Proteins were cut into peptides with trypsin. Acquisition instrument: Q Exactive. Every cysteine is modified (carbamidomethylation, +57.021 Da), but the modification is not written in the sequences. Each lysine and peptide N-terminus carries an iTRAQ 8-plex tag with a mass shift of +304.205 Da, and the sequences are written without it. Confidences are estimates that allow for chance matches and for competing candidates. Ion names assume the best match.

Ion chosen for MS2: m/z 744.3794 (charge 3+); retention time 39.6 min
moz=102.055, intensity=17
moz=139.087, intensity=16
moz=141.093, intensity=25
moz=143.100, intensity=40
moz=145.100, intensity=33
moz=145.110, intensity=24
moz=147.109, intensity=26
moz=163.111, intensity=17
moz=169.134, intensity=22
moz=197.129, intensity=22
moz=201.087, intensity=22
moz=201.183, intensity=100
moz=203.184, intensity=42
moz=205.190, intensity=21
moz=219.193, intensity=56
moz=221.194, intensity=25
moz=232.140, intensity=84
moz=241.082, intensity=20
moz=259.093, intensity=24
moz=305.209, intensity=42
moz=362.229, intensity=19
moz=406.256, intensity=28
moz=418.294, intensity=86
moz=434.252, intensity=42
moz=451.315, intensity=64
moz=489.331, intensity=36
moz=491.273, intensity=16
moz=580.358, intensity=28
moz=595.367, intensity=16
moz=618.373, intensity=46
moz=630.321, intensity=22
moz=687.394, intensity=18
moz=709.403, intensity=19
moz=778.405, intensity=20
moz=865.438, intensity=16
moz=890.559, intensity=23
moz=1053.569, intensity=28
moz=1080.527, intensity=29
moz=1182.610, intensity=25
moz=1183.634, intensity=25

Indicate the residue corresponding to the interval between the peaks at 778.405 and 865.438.
They sit 87.033 apart, and that matches serine (S) (residue mass 87.032).

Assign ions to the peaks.
418.294 -> b1; 451.315 -> y1; 618.373 -> b3; 305.209 -> cleaved tag; 489.331 -> b2; 1080.527 -> b7; 580.358 -> y2; 778.405 -> b4; 709.403 -> y3; 102.055 -> imm(E); 865.438 -> b5

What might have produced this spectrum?
IAECSSQLAEEEEK
Conf.: 99%

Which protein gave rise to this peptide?
Myosin-10 (MYH10, P35580), residues 1008 to 1021.

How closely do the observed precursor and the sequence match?
With a calculated m/z of 744.3822, the error comes to -3.8 ppm.